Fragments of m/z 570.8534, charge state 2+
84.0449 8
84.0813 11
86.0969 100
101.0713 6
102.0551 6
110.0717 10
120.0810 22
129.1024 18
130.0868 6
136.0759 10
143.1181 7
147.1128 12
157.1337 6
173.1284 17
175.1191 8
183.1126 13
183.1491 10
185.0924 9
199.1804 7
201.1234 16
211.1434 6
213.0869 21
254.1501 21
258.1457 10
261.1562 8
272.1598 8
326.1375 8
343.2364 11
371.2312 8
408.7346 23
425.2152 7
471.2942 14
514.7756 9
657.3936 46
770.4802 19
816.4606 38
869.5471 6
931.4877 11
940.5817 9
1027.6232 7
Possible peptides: {"LSAVLPSVLNK": "very strong"}
Mods: none; Molecular formula: C52H93N13O15; Backbone bonds with an ion: 7 of 10; Protein match: Mini-chromosome maintenance complex-binding protein (MCMBP, Q9BTE3); Residues: 540-550; Taxon: Homo sapiens; Measured neutral mass: 1139.692 Da; Order taken from the database: P6-L9
Fragment assignments:
84.0449 8 n/a
84.0813 11 K-NH3 immonium
86.0969 100 L/I immonium
101.0713 6 n/a
102.0551 6 n/a
110.0717 10 n/a
120.0810 22 n/a
129.1024 18 y1-H2O+
130.0868 6 y1-NH3+
136.0759 10 n/a
143.1181 7 n/a
147.1128 12 y1+
157.1337 6 n/a
173.1284 17 a2+
175.1191 8 n/a
183.1126 13 b2-H2O+
183.1491 10 LP-CO internal
185.0924 9 PS internal
199.1804 7 n/a
201.1234 16 b2+
211.1434 6 LP internal
213.0869 21 n/a
254.1501 21 b3-H2O+
258.1457 10 SAV internal
261.1562 8 y2+
272.1598 8 b3+
326.1375 8 n/a
343.2364 11 a4+
371.2312 8 b4+
408.7346 23 n/a
425.2152 7 n/a
471.2942 14 n/a
514.7756 9 n/a
657.3936 46 y6+
770.4802 19 y7+
816.4606 38 n/a
869.5471 6 y8+
931.4877 11 n/a
940.5817 9 y9+
1027.6232 7 y10+

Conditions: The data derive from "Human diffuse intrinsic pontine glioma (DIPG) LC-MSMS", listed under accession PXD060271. This one is from Homo sapiens. enzyme=trypsin. Fragmentation was carried out by HCD, with Q Exactive HF as the instrument.